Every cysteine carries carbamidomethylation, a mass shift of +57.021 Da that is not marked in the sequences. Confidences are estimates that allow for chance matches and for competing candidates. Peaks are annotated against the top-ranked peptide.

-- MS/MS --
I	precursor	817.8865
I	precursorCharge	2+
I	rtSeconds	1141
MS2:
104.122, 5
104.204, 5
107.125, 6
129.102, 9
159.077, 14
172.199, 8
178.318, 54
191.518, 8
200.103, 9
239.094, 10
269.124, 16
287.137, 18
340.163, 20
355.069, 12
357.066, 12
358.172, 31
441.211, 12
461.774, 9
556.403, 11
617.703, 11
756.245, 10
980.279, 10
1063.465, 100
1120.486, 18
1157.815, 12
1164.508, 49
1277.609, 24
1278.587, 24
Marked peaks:
1063.47 y8
1164.51 y9 +T
1277.61 y10 +I
159.08 b2 +SA
287.14 b4 +AG
358.17 b5 +A
269.12 b4-18
340.16 b5-18
200.10 AAG internal
ID: SAAGAITPQEEEEFR
How sure: probable, 90%
Molecular formula: C69H107N19O27 | Theoretical neutral mass: 1633.7584 Da | Share of listed intensity explained: 53% | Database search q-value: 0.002 | Protein: DNA replication licensing factor mcm5-A (mcm5-a, P55862) | Residues: 310-324 | Organism: Xenopus laevis | Residues the ladder does not order: S1-A2, A3-G4, P8-R15

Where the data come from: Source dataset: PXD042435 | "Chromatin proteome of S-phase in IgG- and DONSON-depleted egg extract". The sample derives from Xenopus laevis. The sample: material: egg extract replicating chromatin; fraction: band 06. The digesting enzyme was trypsin. Which instrument? Orbitrap Fusion Lumos.